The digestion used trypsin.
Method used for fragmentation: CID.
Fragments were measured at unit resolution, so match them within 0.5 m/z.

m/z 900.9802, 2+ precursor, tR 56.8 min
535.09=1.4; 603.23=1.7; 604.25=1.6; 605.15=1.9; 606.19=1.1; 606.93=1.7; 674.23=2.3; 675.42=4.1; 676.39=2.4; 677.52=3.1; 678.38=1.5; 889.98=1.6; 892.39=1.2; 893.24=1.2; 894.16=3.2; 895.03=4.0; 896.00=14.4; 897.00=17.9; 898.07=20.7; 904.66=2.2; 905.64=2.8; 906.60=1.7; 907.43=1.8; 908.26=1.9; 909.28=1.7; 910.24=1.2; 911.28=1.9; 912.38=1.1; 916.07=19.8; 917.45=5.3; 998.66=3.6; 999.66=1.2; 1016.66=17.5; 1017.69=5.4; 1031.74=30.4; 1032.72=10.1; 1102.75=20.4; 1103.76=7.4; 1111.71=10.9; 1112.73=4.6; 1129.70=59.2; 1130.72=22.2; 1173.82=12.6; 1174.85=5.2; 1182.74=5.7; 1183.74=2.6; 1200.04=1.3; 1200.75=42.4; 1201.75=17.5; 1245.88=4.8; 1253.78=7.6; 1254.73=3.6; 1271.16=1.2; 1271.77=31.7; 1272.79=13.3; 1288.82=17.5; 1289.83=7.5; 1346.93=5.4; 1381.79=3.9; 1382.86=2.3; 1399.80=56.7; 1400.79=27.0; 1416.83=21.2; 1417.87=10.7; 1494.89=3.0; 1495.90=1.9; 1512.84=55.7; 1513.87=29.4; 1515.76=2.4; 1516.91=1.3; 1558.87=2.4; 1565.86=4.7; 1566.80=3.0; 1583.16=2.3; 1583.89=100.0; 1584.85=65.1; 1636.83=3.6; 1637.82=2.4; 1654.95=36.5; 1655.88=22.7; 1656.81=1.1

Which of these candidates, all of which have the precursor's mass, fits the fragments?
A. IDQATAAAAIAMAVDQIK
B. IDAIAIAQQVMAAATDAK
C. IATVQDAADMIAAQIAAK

C
b and y ions that find a matching peak: 5 for A, 3 for B and 15 for C.

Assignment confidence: 0.99
Identified fragments: 1031.74 (y10), 1102.75 (y11), 1173.82 (y12), 1288.82 (y13), 1416.83 (y14), 1016.66 (b10), 1129.70 (b11), 1200.75 (b12), 1271.77 (b13), 1399.80 (b14), 1512.84 (b15), 1583.89 (b16), 1654.95 (b17), 998.66 (b10-H2O), 1111.71 (b11-H2O), 1182.74 (b12-H2O), 1253.78 (b13-H2O), 1381.79 (b14-H2O), 1494.89 (b15-H2O), 1565.86 (b16-H2O), 1017.69 (b10 isotope), 1032.72 (y10 isotope), 1103.76 (y11 isotope), 1130.72 (b11 isotope), 1174.85 (y12 isotope), 1201.75 (b12 isotope), 1272.79 (b13 isotope), 1289.83 (y13 isotope), 1400.79 (b14 isotope), 1417.87 (y14 isotope), 1513.87 (b15 isotope), 1566.80 (b16-H2O isotope), 1584.85 (b16 isotope), 1655.88 (b17 isotope)